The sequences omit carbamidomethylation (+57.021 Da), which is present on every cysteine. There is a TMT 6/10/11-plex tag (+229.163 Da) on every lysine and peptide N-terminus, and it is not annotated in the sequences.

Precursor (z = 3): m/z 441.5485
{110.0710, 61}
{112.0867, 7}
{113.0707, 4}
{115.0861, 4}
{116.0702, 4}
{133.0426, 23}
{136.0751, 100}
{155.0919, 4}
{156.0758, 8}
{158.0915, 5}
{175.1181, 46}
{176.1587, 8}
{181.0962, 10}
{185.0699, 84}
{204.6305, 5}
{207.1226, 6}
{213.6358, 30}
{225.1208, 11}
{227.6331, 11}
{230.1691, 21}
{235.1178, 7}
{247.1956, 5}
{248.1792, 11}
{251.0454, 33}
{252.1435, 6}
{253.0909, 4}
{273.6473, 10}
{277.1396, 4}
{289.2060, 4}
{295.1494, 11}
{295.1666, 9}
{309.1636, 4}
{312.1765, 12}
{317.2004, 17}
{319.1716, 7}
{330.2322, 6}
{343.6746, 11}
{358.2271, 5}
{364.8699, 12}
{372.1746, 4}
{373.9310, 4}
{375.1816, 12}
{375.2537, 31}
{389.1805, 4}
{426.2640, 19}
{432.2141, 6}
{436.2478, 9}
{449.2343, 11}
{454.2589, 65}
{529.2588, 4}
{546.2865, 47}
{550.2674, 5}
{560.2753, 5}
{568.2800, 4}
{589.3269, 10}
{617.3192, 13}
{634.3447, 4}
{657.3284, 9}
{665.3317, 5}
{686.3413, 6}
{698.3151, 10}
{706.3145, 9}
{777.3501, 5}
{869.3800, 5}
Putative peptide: SHYCPHHR
Conf.: secure, 99%
PTMs: only the fixed ones
Chemical formula: C54[13C]4H84N19[15N]O14S
Calculated monoisotopic mass: 1321.6301 Da
Error: -4.9 ppm
Share of listed intensity explained: 60%
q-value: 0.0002
Interpreted peaks:
{110.0710, 61} imm. H
{112.0867, 7} imm. R-17
{113.0707, 4} ?
{115.0861, 4} ?
{116.0702, 4} ?
{133.0426, 23} imm. C(cam)
{136.0751, 100} imm. Y
{155.0919, 4} ?
{156.0758, 8} ?
{158.0915, 5} y1-17
{175.1181, 46} y1
{176.1587, 8} ?
{181.0962, 10} ?
{185.0699, 84} ?
{204.6305, 5} ?
{207.1226, 6} int(PH-28)
{213.6358, 30} ?
{225.1208, 11} y3^2
{227.6331, 11} b2^2
{230.1691, 21} tag ion
{235.1178, 7} int(PH)
{247.1956, 5} ?
{248.1792, 11} ?
{251.0454, 33} ?
{252.1435, 6} ?
{253.0909, 4} ?
{273.6473, 10} y4^2
{277.1396, 4} ?
{289.2060, 4} a1
{295.1494, 11} y2-17
{295.1666, 9} ?
{309.1636, 4} b3^2
{312.1765, 12} y2
{317.2004, 17} b1
{319.1716, 7} ?
{330.2322, 6} ?
{343.6746, 11} ?
{358.2271, 5} ?
{364.8699, 12} ?
{372.1746, 4} int(PHH)
{373.9310, 4} ?
{375.1816, 12} ?
{375.2537, 31} ?
{389.1805, 4} b4^2
{426.2640, 19} a2
{432.2141, 6} ?
{436.2478, 9} b2-18
{449.2343, 11} y3
{454.2589, 65} b2
{529.2588, 4} y4-17
{546.2865, 47} y4
{550.2674, 5} ?
{560.2753, 5} ?
{568.2800, 4} ?
{589.3269, 10} a3
{617.3192, 13} b3
{634.3447, 4} ?
{657.3284, 9} ?
{665.3317, 5} ?
{686.3413, 6} ?
{698.3151, 10} ?
{706.3145, 9} y5
{777.3501, 5} b4
{869.3800, 5} y6

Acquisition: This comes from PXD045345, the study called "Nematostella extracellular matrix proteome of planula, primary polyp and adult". This one is from Nematostella vectensis. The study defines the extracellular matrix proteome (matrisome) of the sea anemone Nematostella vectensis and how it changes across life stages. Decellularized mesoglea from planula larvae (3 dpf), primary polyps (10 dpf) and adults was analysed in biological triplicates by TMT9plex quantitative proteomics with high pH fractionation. Digestion was done with trypsin. These spectra were measured on Q Exactive.